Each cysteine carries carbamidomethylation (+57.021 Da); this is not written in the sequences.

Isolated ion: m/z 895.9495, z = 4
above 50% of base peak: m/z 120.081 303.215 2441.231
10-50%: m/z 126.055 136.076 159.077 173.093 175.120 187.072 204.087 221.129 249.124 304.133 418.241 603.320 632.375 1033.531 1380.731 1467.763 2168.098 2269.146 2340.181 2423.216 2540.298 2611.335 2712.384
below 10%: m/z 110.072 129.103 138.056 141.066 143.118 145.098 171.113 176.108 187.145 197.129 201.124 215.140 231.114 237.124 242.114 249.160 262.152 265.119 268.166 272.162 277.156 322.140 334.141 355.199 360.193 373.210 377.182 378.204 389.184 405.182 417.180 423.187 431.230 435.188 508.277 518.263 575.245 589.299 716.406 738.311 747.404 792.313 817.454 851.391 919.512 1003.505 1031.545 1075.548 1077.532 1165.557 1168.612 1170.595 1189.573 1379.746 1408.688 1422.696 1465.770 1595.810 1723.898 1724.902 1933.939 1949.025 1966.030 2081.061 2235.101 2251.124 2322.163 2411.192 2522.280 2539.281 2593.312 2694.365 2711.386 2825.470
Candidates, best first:
- GEFTGTYITAVTATSNEIKESPLHGTQN[+0.9840]TIN[+0.9840]KR - highly likely, 95%
Molecular formula: C154H246N42O56 | Theoretical neutral mass: 3579.7693 Da | Error: -0.1 ppm | Share of listed intensity explained: 78% | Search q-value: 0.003 | Species: Gallus gallus | Neutral mass: 3579.769 Da | Order not shown by the fragments: G1-E2, G5-Y7, N16-I18, K19-E20, P22-L23, G25-Q27, T29-I30
Peak labels: 303.215 y2; 120.081 imm(F); 2441.231 y22; 2340.181 y21; 2269.146 y20; 175.120 y1; 2712.384 y25; 136.076 imm(Y); 187.072 b2; 2540.298 y23; 159.077 a2; 632.375 y5; 1380.731 y12; 1033.531 y9; 304.133 internal-GTY-H2O; 2423.216 y22-H2O; 2611.335 y24; 2168.098 y19; 1467.763 y13; 173.093 internal-TA; 249.124 internal-FT; 418.241 y3; 221.129 internal-FT-CO; 2081.061 y18; 2322.163 y21-H2O; 110.072 imm(H); 2522.280 y23-H2O; 334.141 b3; 1724.902 y15; 249.160 internal-YI-CO; 145.098 internal-TA-CO; 272.162 internal-TAV; 2251.124 y20-H2O; 1170.595 y10; 2694.365 y25-H2O; 738.311 b7-H2O; 435.188 b4; 1075.548 y19-H2O^2; 237.124 internal-TY-CO; 265.119 internal-TY; 215.140 internal-IT; 417.180 b4-H2O; 277.156 internal-YI; 2825.470 y26; 575.245 b6-H2O; 231.114 internal-FT-H2O; 197.129 internal-IT-H2O; 143.118 internal-AV-CO; 2411.192 b23; 187.145 internal-IT-CO; 2593.312 y24-H2O; 378.204 internal-TYI; 322.140 internal-GTY; 201.124 internal-VT; 851.391 b8-H2O; 747.404 y6; 373.210 internal-TAVT; 360.193 internal-TYI-H2O; 423.187 internal-TGTY; 1408.688 b27-H2O^2; 1949.025 y17-H2O; 171.113 internal-AV

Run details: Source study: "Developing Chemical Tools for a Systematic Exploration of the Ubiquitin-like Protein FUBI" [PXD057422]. organism=Homo sapiens. Experimental condition: strain: HEK293T; material: cell lysate pulldown; extract: neutravidin affinity pulldown. The proteins were cleaved with trypsin. Spectra from Orbitrap Exploris 480. Where isotope peaks gave a fragment's charge, it was converted to its singly charged m/z.